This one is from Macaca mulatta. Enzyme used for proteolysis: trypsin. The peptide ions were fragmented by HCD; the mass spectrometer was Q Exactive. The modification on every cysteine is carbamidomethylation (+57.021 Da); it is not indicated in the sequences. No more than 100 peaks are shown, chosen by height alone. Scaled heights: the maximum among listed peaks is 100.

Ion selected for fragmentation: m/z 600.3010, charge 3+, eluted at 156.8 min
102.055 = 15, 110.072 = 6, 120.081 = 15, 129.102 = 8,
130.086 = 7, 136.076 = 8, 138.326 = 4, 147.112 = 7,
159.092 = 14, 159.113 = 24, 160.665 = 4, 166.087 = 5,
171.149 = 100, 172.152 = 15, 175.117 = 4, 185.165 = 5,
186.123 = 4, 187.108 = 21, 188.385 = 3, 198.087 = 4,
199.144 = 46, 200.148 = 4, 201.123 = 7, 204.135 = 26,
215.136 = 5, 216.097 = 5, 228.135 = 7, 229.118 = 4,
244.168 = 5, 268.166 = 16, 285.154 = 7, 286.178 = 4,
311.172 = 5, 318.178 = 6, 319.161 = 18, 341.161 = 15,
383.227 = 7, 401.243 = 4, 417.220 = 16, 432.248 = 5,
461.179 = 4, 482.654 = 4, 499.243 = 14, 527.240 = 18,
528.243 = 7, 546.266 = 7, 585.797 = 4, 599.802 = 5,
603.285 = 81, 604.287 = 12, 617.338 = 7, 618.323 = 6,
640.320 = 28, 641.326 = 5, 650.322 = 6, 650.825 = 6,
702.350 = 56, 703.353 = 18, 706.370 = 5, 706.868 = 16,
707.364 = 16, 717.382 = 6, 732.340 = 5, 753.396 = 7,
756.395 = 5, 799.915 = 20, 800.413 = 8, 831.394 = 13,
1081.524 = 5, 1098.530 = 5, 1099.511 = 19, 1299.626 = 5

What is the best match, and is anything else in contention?
PGWWLLNTEVGENQR
ID confidence: 0.99

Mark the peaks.
immonium E 102.055 | immonium W 159.092 | y1 175.117 | b3 341.161 | y3 417.220 | a4 499.243 | b4 527.240 | b4 isotope 528.243 | y4 546.266 | y5 603.285 | y5 isotope 604.287 | b5 640.320 | b5 isotope 641.326 | y6 702.350 | y6 isotope 703.353 | b6 753.396 | y7 831.394

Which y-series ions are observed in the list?
y1, y3, y4, y5, y6 and y7.